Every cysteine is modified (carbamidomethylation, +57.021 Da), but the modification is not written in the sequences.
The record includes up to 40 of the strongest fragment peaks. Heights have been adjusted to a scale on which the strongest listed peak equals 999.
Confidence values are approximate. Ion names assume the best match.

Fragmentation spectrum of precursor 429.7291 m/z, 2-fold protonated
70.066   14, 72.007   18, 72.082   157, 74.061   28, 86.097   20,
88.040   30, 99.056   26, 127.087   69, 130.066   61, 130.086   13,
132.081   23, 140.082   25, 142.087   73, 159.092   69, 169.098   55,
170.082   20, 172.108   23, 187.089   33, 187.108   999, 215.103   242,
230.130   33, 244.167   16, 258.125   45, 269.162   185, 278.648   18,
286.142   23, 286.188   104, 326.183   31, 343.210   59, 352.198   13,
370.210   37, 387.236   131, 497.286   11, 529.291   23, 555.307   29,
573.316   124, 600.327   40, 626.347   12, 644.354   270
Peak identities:
- a2, 187.108
- y5, 644.354
- b2, 215.103
- y2-NH3, 269.162
- V immonium, 72.082
- y3, 387.236
- y4, 573.316
- y2, 286.188
- W immonium, 159.092
- internal AW, 258.125
- y3-NH3, 370.210
- internal AW-CO, 230.130
- a1, 88.040
- y4-H2O, 555.307
- T immonium, 74.061
- y1-NH3, 172.108
- b3, 286.142
- y4-NH3²⁺, 278.648
- P immonium, 70.066
- y5-H2O, 626.347
Peptide call: DVAWTPR(me)
Assignment confidence: probable, 90%
Monoisotopic mass: 857.4396 Da
Backbone bonds with an ion: 4 of 6
Precursor neutral mass: 857.444 Da

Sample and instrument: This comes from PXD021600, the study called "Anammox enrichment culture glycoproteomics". The study covers Candidatus Kuenenia stuttgartensis and Candidatus Brocadia sapporoensis. Sample details: material: enrichment culture biomass. The peptides result from digestion with trypsin. Instrument: Q Exactive, HCD.